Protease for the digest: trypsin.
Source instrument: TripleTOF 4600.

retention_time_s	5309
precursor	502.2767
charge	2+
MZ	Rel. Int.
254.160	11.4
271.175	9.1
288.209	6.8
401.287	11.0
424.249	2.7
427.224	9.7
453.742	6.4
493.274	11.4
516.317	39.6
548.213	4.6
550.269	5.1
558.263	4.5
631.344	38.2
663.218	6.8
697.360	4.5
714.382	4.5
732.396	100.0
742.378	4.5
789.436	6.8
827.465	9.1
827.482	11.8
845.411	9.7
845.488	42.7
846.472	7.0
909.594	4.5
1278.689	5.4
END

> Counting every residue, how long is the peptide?
9 residues.

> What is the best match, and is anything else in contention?
1. GTLTDDLLR 99%

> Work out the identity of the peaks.
m/z 271.175: y2-NH3
m/z 288.209: y2
m/z 401.287: y3
m/z 493.274: precursor-H2O 2+
m/z 516.317: y4
m/z 631.344: y5
m/z 714.382: y6-H2O
m/z 732.396: y6
m/z 827.465: y7-H2O
m/z 845.488: y7